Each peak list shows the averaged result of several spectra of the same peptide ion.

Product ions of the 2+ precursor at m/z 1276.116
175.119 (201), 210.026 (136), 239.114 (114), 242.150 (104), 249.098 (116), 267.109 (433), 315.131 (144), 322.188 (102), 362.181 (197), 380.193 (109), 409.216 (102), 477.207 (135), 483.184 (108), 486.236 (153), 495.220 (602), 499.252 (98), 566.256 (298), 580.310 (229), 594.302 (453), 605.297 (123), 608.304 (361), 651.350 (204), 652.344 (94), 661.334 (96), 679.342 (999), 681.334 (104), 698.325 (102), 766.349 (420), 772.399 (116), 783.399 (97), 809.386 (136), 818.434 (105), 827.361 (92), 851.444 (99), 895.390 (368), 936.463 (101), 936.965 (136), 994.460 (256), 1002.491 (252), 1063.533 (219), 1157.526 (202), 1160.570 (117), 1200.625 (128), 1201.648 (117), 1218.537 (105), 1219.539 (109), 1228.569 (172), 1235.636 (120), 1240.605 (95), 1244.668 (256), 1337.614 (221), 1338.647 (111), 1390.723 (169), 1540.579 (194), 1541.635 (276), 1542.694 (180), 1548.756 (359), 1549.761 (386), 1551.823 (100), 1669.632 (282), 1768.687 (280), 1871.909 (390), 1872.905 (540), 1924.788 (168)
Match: HELDIAPPEPPYQ[+0.9840]PDEIYDALK
Assignment confidence: 90%
Other possibilities: none
Modifications: deamidation on Q13
Elemental formula: C117H171N25O39
Theoretical neutral mass: 2550.2166 Da
Matched intensity: 37%
Backbone bonds with an ion: 8 of 21
Source protein: Ribosomal protein uL16 3-hydroxylase (roxA, P27431)
Identified fragments: {"y7": 851.44, "y9": 1063.53, "y16": 1872.91, "b2": 267.11, "b3": 380.19, "b4": 495.22, "b5": 608.30, "b6": 679.34, "b9": 1002.49, "b2-H2O": 249.10, "b3-H2O": 362.18, "b4-H2O": 477.21, "b6-H2O": 661.33, "a2": 239.11, "a5": 580.31, "a6": 651.35, "PPEPPY internal": 681.33, "a6 isotope": 652.34}

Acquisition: Source species: Escherichia coli. MS/MS fragmentation: HCD.